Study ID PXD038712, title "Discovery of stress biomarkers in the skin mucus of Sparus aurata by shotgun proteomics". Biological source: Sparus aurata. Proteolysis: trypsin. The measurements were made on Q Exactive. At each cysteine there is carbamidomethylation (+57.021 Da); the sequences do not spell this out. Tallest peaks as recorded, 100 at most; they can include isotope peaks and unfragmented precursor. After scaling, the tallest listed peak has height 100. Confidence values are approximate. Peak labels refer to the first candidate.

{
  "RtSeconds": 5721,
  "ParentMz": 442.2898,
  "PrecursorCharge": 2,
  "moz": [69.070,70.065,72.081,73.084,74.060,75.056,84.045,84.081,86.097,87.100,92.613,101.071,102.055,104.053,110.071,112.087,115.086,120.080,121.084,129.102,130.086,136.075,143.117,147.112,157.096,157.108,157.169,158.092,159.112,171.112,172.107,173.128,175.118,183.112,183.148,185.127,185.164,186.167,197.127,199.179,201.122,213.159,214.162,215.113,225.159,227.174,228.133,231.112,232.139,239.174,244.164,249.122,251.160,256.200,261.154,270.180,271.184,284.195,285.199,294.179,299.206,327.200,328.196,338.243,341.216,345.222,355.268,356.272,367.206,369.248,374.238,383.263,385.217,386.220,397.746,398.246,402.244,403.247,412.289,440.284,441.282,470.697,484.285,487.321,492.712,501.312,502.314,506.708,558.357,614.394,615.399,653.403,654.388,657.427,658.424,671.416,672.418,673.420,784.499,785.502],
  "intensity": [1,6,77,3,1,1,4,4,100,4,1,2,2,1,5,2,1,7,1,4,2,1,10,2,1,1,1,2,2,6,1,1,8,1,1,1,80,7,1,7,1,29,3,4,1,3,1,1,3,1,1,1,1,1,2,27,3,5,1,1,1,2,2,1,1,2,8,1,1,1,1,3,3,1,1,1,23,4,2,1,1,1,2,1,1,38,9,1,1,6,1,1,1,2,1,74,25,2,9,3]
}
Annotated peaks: Imm-L/I 86.10, a2 185.16, Imm-V 72.08, y7 671.42, y5 501.31, b2 213.16, b3 270.18, y7 iso1 672.42, y4 402.24, LG-CO internal 143.12, y5 iso1 502.31, y8 784.50, a4 355.27, y1 175.12, a2 iso1 186.17, LG internal 171.11, y6 614.39, LGI internal 284.20, Imm-L/I iso1 87.10, y4 iso1 403.25, y2-NH3 215.11, VG-CO internal 129.10, y4-NH3 385.22, y8 iso1 785.50, y2 232.14, Imm-V iso1 73.08, b4 383.26, b3 iso1 271.18, b2 iso1 214.16, y1-NH3 158.09, GIVG internal 327.20, Imm-R-NH3 112.09, y3 345.22, y7 iso2 673.42, y5-NH3 484.29, y3-NH3 328.20, y7-NH3 654.39, y6 iso1 615.40, y5++ 251.16, a4 iso1 356.27, GLG internal 228.13, VG internal 157.10, y1-H2O 157.11, y4-NH3 iso1 386.22, LGI internal iso1 285.20
Assignment: VLGIVGLGR (confident, 99%)
Calculated mass: 882.5651 Da; Mass error: -0.0 ppm; Bond coverage: 8 of 8; Species: Sparus aurata
Probable second peptide in the scan: LLVALLNK, 2+, precursor 442.30. Ions: y1 147.11, b2 227.17, y2 261.15, y3 374.24, y4 487.32, y5 558.36, y6 657.43